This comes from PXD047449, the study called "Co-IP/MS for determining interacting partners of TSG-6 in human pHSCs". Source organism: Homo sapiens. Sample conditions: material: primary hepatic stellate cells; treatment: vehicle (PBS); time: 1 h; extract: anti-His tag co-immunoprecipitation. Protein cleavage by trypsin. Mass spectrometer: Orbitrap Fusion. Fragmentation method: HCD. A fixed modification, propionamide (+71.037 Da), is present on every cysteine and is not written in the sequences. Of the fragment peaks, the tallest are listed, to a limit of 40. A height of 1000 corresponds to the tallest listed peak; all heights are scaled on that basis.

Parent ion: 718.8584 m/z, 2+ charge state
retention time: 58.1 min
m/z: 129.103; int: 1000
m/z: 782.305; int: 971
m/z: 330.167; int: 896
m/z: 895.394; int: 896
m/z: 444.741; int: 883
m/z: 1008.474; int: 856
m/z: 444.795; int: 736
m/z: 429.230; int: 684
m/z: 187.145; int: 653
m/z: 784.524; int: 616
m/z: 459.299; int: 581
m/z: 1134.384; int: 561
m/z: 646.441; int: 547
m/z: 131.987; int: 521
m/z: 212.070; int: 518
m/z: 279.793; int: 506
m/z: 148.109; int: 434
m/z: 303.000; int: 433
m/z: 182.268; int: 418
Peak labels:
1008.47: y8
429.23: b3 +KHY
Likeliest peptide: KHYYDGTIFHR [0.60]
Measured neutral mass: 1435.702 Da